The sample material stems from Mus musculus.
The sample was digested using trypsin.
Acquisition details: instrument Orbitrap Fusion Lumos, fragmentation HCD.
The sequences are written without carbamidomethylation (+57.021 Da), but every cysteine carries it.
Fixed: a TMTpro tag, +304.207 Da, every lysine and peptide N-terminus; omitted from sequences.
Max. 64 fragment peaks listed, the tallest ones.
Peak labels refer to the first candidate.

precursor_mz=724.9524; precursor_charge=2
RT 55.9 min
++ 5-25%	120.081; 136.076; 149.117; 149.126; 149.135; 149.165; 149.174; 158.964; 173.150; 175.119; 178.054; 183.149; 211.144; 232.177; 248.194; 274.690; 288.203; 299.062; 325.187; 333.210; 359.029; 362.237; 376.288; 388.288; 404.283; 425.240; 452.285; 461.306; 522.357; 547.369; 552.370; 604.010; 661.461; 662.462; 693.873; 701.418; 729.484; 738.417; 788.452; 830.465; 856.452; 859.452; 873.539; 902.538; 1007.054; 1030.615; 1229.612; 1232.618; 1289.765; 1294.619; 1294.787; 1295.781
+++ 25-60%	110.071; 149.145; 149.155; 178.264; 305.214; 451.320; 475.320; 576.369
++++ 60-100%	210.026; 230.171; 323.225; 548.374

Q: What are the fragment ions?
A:
ion	m/z
y1 +K	451.32
y2 +P	548.37
y3 +L	661.46
y5 +PD	873.54
b1 +G	362.24
b2 +L	475.32
b3 +T	576.37
b5 +PD	788.45
whole tag	305.21

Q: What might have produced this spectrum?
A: GLTPDLPK
Reliability: confident, 98%
Lower-ranked matches: none found

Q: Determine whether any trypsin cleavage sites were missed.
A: No site was missed.

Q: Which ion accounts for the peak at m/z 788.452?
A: The ion b5 accounts for m/z 788.452: the first 5 residues (GLTPD), charge 1+.

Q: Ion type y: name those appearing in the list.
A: y1, y2, y3 and y5.